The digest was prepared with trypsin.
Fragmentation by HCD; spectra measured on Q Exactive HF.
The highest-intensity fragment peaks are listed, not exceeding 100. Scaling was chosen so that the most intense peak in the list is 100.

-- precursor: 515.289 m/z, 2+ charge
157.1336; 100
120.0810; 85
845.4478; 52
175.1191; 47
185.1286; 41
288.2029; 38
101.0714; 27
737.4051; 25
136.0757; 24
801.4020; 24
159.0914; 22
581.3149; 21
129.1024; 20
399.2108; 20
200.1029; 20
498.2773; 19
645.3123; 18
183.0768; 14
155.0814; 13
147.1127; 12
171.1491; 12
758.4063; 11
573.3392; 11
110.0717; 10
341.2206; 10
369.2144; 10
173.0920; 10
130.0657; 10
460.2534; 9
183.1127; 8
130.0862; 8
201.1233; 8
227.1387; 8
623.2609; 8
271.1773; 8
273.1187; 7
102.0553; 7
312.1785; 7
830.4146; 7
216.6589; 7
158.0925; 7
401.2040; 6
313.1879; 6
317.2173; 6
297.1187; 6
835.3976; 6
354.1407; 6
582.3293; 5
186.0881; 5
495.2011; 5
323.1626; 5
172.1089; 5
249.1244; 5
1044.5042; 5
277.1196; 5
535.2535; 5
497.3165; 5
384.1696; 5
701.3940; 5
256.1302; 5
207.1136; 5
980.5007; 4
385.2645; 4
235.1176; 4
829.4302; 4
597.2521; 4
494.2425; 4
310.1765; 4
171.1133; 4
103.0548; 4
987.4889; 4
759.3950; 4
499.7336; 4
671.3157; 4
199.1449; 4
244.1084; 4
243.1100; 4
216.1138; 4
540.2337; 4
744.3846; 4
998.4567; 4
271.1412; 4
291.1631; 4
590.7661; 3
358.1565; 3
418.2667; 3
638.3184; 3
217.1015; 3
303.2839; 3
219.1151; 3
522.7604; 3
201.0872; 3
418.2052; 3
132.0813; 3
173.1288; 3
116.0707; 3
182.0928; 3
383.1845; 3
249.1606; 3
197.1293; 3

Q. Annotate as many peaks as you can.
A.
a(2) 157.1336
y(8) 845.4478
y(1) 175.1191
b(2) 185.1286
y(2) 288.2029
immonium Q 101.0714
y(5) 573.3392
y(4) 460.2534
y(2)-NH3 271.1773
internal-SGQ 273.1187
y(1)-NH3 158.0925
y(6) 701.3940

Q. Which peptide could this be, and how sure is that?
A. AISGQLGDIR - near certain
Looks chimeric with: LAQANGWGVM[Oxidation]VSHR, 3+, precursor 514.59. Ions: y(2) 312.1785, b(3) 313.1879, y(3) 399.2108, y(4) 498.2773, y(5) 645.3123, y(6) 744.3846, y(7) 801.4020, y(8) 987.4889, y(9) 1044.5042